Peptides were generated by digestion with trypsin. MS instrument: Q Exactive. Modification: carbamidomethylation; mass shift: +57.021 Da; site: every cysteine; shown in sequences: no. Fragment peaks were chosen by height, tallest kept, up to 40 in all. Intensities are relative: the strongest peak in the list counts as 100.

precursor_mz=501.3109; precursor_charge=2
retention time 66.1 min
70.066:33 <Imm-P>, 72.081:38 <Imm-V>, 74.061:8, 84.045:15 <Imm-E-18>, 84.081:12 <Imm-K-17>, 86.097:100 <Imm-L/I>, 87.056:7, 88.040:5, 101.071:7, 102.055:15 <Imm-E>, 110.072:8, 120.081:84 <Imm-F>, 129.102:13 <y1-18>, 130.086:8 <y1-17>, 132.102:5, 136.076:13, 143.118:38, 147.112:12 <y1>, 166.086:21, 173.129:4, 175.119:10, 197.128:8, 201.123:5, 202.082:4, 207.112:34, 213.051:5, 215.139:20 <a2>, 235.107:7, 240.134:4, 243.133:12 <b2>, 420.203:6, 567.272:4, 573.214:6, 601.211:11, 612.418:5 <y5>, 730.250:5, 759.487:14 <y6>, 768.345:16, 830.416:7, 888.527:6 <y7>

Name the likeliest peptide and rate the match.
LEFVRPIK, confident, 99%